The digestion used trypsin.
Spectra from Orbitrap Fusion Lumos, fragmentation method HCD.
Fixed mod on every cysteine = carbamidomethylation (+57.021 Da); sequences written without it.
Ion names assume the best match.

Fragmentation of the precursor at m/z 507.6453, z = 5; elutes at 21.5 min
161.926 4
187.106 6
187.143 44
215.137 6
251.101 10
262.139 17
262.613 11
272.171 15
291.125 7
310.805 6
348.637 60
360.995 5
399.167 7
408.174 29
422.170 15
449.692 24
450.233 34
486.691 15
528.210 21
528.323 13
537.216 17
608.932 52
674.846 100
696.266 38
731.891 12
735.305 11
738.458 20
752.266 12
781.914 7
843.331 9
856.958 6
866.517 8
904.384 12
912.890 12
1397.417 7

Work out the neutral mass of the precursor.
The calculation (m/z − 1.00728) × 5 returns 2533.190 Da.

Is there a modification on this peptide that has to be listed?
No, none.

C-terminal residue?
R, that is, arginine.

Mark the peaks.
| m/z | ion |
|---|---|
| 272.171 | y2 +PR |
| 528.323 | y4 +QK |
| 738.458 | y6 +PL |
| 866.517 | y8 +GA |
| 674.846 | y13 2+ |
| 450.233 | y13 3+ |
| 781.914 | y15 2+ +TI |
| 262.613 | b4 2+ |
| 291.125 | b5 2+ +G |
| 696.266 | b6 +D |
| 348.637 | b6 2+ |
| 843.331 | b7 +F |
| 422.170 | b7 2+ |
| 486.691 | b8 2+ +E |
| 537.216 | b9 2+ +T |
| 528.210 | b9-H2O 2+ |
| 187.143 | internal-TI-CO |
| 215.137 | internal-TI |

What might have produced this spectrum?
DRHDGDFETIAGCGHGAPLQKPR
How sure: very high, 99%